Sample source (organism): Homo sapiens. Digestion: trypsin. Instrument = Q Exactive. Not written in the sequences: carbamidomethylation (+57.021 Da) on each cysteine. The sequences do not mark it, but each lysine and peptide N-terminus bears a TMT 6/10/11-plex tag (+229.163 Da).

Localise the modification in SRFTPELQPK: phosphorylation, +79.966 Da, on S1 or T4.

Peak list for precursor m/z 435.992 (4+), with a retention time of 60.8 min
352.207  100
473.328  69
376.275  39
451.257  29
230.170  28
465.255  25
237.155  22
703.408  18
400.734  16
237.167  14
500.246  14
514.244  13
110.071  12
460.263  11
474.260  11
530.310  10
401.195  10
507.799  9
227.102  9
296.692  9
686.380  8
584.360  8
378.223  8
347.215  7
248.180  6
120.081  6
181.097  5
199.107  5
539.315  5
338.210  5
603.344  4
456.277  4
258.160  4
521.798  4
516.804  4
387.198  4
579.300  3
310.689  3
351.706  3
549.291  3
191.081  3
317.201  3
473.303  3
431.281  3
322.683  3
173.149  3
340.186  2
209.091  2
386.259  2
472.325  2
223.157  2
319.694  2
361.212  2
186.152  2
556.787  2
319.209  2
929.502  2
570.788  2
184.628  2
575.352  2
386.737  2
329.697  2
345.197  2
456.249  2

The modification sits at T4, so the peptide is SRFT[Phospho]PELQPK. With the modification on T4 there is a fit to b2++ at 237.155, b3++ at 310.689 and b1 at 317.201; with it on S1 there is not.

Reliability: 0.99
Assignments:
120.081  imm F
199.107  int(PE-CO)
209.091  int(PE-H2O)
227.102  int(PE)
230.170  intact tag
237.155  b2++
237.167  y2++
310.689  b3++
317.201  b1
340.186  int(PEL)
352.207  b4-H3PO4++
376.275  y1
400.734  b5-H3PO4++
401.195  b4++
456.277  b2-NH3
465.255  b6-H3PO4++
473.303  b2
473.328  y2
514.244  b6++
521.798  b7-H3PO4++
570.788  b7++
584.360  y3-NH3
603.344  b3-NH3
703.408  b4-H3PO4
929.502  b6-H3PO4